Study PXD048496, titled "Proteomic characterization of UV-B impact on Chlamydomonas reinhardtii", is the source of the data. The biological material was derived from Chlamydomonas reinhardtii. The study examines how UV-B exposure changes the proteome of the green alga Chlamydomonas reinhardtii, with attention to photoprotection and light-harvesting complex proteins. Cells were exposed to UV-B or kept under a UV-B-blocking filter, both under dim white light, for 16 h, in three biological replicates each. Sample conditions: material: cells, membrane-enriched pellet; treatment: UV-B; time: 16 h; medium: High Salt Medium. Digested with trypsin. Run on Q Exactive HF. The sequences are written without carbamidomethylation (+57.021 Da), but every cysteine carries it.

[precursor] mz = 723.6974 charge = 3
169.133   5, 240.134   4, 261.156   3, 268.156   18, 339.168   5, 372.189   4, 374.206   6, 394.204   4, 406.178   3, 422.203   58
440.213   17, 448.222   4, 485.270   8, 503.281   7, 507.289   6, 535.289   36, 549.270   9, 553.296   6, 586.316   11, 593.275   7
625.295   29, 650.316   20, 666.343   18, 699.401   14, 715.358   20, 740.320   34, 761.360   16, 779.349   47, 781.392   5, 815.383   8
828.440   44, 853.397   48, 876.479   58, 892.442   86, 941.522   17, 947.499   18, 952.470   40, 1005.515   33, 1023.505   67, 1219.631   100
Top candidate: NQYTTVSGVPVAVLDSEYAR - 0.90
Elemental formula: C95H149N25O33; Theoretical neutral mass: 2168.0750 Da; Error: -2.1 ppm; Matched intensity: 38%; Cleavages seen: 7 of 19; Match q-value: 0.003; Protein's organism: Chlamydomonas reinhardtii; Measured neutral mass: 2168.070 Da
Identified fragments:
406.178: b3
625.295: y5
740.320: y6
853.397: y7
952.470: y8
1005.515: y9-H2O
1023.505: y9
1219.631: y11